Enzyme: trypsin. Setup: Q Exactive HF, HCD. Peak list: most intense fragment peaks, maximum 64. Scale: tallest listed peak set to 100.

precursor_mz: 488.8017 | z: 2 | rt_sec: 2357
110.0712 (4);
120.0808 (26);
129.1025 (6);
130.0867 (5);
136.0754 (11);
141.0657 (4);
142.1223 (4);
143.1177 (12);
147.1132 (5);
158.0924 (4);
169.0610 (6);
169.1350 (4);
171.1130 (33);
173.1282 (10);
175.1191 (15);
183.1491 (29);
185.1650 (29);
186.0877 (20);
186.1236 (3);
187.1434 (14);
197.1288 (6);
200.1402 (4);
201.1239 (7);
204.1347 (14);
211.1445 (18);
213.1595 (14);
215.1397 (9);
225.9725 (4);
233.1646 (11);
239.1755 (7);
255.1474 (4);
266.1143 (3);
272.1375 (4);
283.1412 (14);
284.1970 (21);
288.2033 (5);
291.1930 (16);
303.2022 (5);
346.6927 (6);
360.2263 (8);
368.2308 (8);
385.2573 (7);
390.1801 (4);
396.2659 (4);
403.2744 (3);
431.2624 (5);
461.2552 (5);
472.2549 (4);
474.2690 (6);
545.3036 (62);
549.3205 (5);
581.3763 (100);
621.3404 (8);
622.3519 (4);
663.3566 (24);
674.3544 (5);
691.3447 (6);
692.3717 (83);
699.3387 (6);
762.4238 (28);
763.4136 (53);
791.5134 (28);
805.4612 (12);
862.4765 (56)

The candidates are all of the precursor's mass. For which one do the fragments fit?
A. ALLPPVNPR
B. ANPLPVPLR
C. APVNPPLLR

Answer: B (ANPLPVPLR).

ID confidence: firm, 99%
Explained peaks:
- 175.1191: y1
- 288.2033: y2
- 385.2573: y3
- 581.3763: y5
- 291.1930: y5 2+
- 791.5134: y7
- 396.2659: y7 2+
- 186.0877: b2
- 283.1412: b3
- 368.2308: y3-NH3
- 169.0610: b2-NH3
- 266.1143: b3-NH3
- 158.0924: a2
- 255.1474: a3